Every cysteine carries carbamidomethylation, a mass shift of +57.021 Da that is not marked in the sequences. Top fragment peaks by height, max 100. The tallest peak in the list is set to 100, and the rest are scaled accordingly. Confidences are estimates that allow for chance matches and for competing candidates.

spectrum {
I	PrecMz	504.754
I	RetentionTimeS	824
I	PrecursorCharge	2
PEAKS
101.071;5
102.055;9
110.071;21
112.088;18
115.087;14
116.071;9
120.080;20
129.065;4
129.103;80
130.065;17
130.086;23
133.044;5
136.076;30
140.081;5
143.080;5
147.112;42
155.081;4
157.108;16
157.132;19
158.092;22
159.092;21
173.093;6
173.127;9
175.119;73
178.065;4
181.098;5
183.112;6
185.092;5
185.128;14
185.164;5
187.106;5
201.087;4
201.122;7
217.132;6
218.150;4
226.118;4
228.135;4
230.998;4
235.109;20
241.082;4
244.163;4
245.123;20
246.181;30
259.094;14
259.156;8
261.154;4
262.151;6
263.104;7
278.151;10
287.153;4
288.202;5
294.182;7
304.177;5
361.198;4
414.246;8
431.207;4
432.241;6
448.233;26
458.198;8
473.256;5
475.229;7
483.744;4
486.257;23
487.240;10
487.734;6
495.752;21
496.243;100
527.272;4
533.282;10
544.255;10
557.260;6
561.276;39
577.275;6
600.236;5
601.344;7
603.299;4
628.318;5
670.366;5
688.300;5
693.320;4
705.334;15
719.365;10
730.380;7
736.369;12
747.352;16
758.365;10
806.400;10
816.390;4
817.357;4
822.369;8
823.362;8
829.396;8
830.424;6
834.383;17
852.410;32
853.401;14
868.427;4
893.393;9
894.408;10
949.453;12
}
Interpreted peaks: p-NH3^2+ 496.243, y1 175.119, b4 561.276, y6 852.410, y3 448.233, y1-NH3 158.092, p-H2O^2+ 495.752, W immonium 159.092, y2-NH3 245.123, F immonium 120.080, R-NH3 immonium 112.088, b6 834.383, b5 747.352, y1-H2O 157.108, y5 705.334, a4 533.282, a6 806.400, a5 719.365, b4-NH3 544.255, E immonium 102.055, y4 577.275, y2 262.151, b3 432.241, Q immonium 101.071, y5-NH3 688.300, b2 304.177, y3-NH3 431.207, b6-NH3 817.357, b6-H2O 816.390, b2-NH3 287.153
Proposed peptide: RFQEWSR
Chance of being right: 99%
Modifications: none | Chemical formula: C45H65N15O12 | Calculated monoisotopic mass: 1007.4937 Da | Share of listed intensity explained: 44% | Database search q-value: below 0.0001 | Protein: 15.7 kDa heat shock protein, peroxisomal (HSP15.7, Q9FHQ3) | Residues: 13-19 | Species: Arabidopsis thaliana | Precursor neutral mass: 1007.493 Da | Residues whose order the peaks leave open: none

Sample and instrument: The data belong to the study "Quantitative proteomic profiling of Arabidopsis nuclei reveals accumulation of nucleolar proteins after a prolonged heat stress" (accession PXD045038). The specimen is from Arabidopsis thaliana. Recorded for this sample: strain: Col-0; material: seedling nuclei; time: 15-day-old seedlings; medium: MS medium with 1% sucrose; extract: nuclear protein extract. The digestion used trypsin. Instrument | Q Exactive Plus.